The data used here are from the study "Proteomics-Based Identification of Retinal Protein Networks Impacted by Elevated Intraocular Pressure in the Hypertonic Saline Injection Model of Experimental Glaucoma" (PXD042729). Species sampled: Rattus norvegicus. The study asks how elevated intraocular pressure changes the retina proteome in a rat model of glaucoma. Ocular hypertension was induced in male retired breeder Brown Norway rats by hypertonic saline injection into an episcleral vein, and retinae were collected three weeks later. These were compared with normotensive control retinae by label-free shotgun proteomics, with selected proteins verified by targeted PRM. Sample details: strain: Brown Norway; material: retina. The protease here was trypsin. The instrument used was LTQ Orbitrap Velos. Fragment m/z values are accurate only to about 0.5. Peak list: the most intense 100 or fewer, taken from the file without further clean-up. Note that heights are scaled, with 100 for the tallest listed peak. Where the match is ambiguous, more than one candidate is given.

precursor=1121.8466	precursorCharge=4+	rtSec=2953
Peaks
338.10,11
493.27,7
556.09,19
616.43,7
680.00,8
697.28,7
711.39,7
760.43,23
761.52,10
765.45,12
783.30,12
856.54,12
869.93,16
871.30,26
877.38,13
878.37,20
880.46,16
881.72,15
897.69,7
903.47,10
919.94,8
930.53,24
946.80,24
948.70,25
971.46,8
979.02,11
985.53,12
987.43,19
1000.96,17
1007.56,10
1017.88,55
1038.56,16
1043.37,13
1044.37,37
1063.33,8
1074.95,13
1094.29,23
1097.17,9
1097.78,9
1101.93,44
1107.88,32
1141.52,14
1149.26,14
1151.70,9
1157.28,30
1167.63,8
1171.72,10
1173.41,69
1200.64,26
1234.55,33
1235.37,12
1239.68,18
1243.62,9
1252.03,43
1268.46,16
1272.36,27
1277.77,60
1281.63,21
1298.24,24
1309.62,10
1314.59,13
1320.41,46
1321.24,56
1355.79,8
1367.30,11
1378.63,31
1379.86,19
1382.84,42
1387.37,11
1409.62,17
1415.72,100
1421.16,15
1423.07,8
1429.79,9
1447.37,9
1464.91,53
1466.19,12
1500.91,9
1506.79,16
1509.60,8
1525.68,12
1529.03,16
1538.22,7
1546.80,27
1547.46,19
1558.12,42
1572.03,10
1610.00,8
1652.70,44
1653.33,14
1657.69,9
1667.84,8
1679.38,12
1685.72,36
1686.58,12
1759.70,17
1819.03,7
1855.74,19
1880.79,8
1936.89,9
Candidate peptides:
  IKVSVEQIANVVLYSSDYYVKPVASEETQEKVQPNSTLTK, probability 0.90
Modifications: none
Calculated monoisotopic mass: 4483.3374 Da
Mass error: +4.4 ppm
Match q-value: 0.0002
Fragment assignments: 1173.41 (y31+++); 1464.91 (y26++); 1320.41 (y23++); 1101.93 (y29+++); 1652.70 (y29++); 1685.72 (b30++); 1234.55 (y33+++); 1107.88 (y20++); 1157.28 (y21++); 1200.64 (b21++); 1298.24 (b23++); 760.43 (y7); 987.43 (y9); 1239.68 (b22-H2O++); 880.46 (b8-NH3 or y23+++); 1421.16 (y25++); 761.52 (y7 13C); 1355.79 (y12-NH3); 1819.03 (y16); 697.28 (b13++); 897.69 (b8)